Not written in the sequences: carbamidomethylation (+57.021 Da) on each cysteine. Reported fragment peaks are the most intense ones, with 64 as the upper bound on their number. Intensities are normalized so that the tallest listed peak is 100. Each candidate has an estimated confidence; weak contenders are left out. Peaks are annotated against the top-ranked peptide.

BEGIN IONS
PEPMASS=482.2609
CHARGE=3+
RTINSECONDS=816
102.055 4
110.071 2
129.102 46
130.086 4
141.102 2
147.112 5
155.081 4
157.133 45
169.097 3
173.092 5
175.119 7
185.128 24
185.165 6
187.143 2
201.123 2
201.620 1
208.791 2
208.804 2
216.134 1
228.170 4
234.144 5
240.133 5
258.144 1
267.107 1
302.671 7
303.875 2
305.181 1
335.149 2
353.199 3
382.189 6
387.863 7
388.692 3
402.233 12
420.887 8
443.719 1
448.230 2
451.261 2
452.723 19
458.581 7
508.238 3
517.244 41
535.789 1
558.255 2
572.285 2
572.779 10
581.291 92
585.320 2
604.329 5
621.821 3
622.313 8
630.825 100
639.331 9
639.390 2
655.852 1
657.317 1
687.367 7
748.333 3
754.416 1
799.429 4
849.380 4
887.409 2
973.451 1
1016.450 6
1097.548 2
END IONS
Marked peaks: 175.119 [y1], 335.149 [y2], 448.230 [y3], 604.329 [y4], 302.671 [y4++], 388.692 [y6++], 452.723 [y7++], 517.244 [y8++], 581.291 [y9++], 387.863 [y9+++], 630.825 [y10++], 420.887 [y10+++], 687.367 [y11++], 458.581 [y11+++], 185.128 [b2], 887.409 [y7-NH3], 443.719 [y7-H2O++], 1016.450 [y8-NH3], 508.238 [y8-H2O++], 572.285 [y9-H2O++], 572.779 [y9-NH3++], 621.821 [y10-H2O++], 622.313 [y10-NH3++], 157.133 [a2], 228.170 [VK internal], 240.133 [KE-H2O internal], 258.144 [KE internal], 102.055 [immonium E]
Candidate: ALVKEQGDRICR
ID confidence: confident
Modifications: only the fixed ones; Chemical formula: C59H105N21O19S; Calculated monoisotopic mass: 1443.7616 Da; Precursor mass error: -0.5 ppm; Explained intensity: 74%; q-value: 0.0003; Neutral mass: 1443.761 Da; Stretches of unproven order: G7-D8

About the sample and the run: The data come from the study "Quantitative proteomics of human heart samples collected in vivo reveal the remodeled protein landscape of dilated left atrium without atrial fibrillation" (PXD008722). The sample derives from Homo sapiens. The sample: material: right atrium biopsy; clinical group: mitral valve regurgitation; fraction: 12. The digesting enzyme was trypsin. Acquisition details: instrument Q Exactive, fragmentation HCD.